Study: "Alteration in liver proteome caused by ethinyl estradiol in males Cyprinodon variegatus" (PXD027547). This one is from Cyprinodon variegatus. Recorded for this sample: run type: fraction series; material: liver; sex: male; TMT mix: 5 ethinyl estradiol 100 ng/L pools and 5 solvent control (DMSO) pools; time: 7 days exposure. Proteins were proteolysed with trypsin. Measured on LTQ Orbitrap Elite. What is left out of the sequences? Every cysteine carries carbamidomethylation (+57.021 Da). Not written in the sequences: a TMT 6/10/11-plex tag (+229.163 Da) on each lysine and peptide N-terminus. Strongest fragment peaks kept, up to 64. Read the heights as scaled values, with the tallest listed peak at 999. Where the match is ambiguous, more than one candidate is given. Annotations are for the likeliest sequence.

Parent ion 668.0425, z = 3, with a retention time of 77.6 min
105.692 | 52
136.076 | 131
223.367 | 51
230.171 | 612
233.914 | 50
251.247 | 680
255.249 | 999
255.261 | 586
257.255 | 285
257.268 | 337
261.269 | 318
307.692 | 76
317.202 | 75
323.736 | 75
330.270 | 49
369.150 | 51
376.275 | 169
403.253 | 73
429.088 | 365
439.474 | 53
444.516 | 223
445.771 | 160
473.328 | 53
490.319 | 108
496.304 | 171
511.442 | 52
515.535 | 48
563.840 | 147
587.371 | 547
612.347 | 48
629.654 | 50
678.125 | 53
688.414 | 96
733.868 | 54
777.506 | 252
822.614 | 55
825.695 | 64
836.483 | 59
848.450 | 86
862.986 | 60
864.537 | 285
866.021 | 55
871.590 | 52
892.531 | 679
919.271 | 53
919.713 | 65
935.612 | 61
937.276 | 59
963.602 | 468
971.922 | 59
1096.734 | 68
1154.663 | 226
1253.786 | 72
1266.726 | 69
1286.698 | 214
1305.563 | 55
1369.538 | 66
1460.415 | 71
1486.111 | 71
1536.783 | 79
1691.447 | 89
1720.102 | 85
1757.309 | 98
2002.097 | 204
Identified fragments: 376.275: y1 | 490.319: y2 | 587.371: y3 | 688.414: y4 | 848.450: y5 | 403.253: b3(2+) | 892.531: b4 | 496.304: b5(2+) | 1154.663: b6 | 777.506: a3 | 864.537: a4 | 2002.097: p | 136.076: Y immonium | 230.171: intact tag
Peptide candidates:
- KSMSVYCTPNK [confident]
Modifications: only the fixed ones; Monoisotopic mass: 2001.0996 Da; Precursor error: +3.0 ppm; Cleavages seen: 8 of 10; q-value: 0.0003; Neutral mass: 2001.106 Da; Stretches of unproven order: K1-M3